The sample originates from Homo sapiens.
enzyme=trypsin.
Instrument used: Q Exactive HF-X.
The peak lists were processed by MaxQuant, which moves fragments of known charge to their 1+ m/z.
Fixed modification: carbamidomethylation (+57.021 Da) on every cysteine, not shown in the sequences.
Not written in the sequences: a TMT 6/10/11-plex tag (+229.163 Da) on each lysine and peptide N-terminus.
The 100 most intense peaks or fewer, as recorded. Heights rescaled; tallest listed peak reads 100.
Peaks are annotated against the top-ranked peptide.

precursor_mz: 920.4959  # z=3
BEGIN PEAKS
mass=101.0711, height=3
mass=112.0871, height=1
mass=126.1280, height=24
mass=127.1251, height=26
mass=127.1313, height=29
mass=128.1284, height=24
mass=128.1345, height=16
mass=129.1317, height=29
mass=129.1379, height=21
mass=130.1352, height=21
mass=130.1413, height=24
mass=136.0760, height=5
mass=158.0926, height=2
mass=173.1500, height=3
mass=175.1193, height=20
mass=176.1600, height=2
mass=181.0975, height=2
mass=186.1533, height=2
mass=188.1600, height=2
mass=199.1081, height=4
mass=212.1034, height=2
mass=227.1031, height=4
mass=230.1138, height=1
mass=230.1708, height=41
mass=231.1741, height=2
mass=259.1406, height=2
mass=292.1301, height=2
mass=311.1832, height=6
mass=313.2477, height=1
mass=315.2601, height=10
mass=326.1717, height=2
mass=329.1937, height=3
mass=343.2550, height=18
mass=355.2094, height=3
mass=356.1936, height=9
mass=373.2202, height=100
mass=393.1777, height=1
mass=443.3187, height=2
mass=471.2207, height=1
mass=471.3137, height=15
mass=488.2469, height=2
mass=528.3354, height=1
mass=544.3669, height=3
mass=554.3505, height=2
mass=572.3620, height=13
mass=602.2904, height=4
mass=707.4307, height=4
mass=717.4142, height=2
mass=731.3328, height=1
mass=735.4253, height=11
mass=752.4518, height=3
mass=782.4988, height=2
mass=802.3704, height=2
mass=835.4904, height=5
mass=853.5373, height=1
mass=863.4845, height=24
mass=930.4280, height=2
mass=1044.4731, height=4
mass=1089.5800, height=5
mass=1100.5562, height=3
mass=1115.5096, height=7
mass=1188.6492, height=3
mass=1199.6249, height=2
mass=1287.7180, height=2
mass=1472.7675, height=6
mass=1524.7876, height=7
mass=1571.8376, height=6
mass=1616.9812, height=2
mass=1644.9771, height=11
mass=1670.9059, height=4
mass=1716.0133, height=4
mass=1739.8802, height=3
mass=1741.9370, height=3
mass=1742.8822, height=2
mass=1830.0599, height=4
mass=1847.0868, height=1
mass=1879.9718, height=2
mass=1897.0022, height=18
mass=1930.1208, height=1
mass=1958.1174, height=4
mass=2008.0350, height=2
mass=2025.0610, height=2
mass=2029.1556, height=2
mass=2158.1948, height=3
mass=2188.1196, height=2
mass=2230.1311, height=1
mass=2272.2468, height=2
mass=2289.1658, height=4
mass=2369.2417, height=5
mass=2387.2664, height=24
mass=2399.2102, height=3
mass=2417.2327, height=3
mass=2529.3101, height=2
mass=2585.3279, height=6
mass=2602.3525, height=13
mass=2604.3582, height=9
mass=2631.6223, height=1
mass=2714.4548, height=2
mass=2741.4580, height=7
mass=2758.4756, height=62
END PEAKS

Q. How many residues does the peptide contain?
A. The peptide is 20 residues long.

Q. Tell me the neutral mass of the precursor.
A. It comes to 2758.466 Da, via (m/z − 1.00728) × 3.

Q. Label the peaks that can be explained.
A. 175.1193 is y1 +R, 373.2202 is y3 +PT, 488.2469 is y4 +D, 602.2904 is y5 +N, 731.3328 is y6 +E, 802.3704 is y7 +A, 930.4280 is y8 +Q, 1044.4731 is y9 +N, 1115.5096 is y10 +A, 1472.7675 is y11 +K, 1571.8376 is y12 +V, 1670.9059 is y13 +V, 1897.0022 is y15 +PE, 2025.0610 is y16 +Q, 2188.1196 is y17 +Y, 2289.1658 is y18 +T, 2417.2327 is y19 +Q, 343.2550 is b1 +L, 471.3137 is b2 +Q, 572.3620 is b3 +T, 735.4253 is b4 +Y, 863.4845 is b5 +Q, 1089.5800 is b7 +PE, 1188.6492 is b8 +V, 1287.7180 is b9 +V, 1644.9771 is b10 +K, 1716.0133 is b11 +A, 1830.0599 is b12 +N, 1958.1174 is b13 +Q, 2029.1556 is b14 +A, 2158.1948 is b15 +E, 2272.2468 is b16 +N, 2387.2664 is b17 +D, 158.0926 is y1-17, 259.1406 is y2-17, 355.2094 is y3-18, 356.1936 is y3-17, 471.2207 is y4-17, 393.1777 is y7-17^2, 1879.9718 is y15-17, 2008.0350 is y16-17, 2399.2102 is y19-18, 554.3505 is b3-18, 717.4142 is b4-18, 2369.2417 is b17-18, 315.2601 is a1, 443.3187 is a2, 544.3669 is a3, 707.4307 is a4, 835.4904 is a5, 1616.9812 is a10, 1930.1208 is a13, 181.0975 is int PT-18, 199.1081 is int PT, 212.1034 is int QT-18, 227.1031 is int PE, 230.1138 is int QT, 292.1301 is int YQ, 326.1717 is int PEV, 782.4988 is int PEVVK, 853.5373 is int PEVVKA, 101.0711 is imm(Q), 112.0871 is imm(R-17), 136.0760 is imm(Y), 230.1708 is intact tag, 126.1280 is tag reporter, 127.1251 is tag reporter, 127.1313 is tag reporter, 128.1284 is tag reporter, 128.1345 is tag reporter, 129.1317 is tag reporter, 129.1379 is tag reporter, 130.1352 is tag reporter, 130.1413 is tag reporter, 231.1741 is intact tag iso1

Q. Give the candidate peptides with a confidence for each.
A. LQTYQPEVVKANQAENDPTR (0.99)

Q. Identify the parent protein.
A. Nuclear receptor corepressor 1 (NCOR1, O75376), residues 1989 to 2008.

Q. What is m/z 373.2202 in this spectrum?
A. The ion at m/z 373.2202 is y3, corresponding to the last 3 residues (PTR), charge 1+.